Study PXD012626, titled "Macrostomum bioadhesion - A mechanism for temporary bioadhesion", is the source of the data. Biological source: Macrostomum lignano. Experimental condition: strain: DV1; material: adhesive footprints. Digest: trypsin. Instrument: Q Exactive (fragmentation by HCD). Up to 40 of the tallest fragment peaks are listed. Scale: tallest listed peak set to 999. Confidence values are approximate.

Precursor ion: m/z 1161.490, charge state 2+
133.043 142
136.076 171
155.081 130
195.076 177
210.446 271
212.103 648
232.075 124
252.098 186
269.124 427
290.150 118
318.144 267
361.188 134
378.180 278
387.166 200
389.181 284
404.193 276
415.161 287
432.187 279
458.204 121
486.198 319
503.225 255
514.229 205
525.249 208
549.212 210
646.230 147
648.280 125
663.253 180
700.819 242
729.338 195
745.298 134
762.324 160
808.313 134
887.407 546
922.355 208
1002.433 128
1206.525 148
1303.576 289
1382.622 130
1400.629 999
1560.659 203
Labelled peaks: 133.04 is immonium C(cam), 136.08 is immonium Y, 155.08 is int. PG, 195.08 is b2-NH3, 212.10 is b2, 232.08 is int. AC(+57.02), 252.10 is b3-NH3, 269.12 is b3, 318.14 is int. PGY, 378.18 is y3, 389.18 is int. PGYA, 404.19 is a4, 415.16 is b4-NH3, 432.19 is b4, 486.20 is b5-NH3, 503.23 is b5, 514.23 is int. PPGFD, 525.25 is y4, 549.21 is int. PGYAC(+57.02), 646.23 is b6-NH3, 648.28 is int. PGYAC(+57.02)V, 663.25 is b6, 700.82 is y13²⁺, 729.34 is y6, 745.30 is b7-NH3, 762.32 is b7, 887.41 is y8, 922.36 is b8, 1002.43 is y9, 1206.53 is y11, 1303.58 is y12, 1382.62 is y13-H2O, 1400.63 is y13, 1560.66 is y14
Sequence: NPGYAC(+57.02)VC(+57.02)PPGFDGTGFFC(+57.02)AK (confidence 99%)
Molecular formula: C103H144N26O30S3
Share of listed intensity explained: 90%
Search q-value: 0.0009
Residues whose order the peaks leave open: N1-P2, G11-F12, G14-T15, G16-F17, C19-K21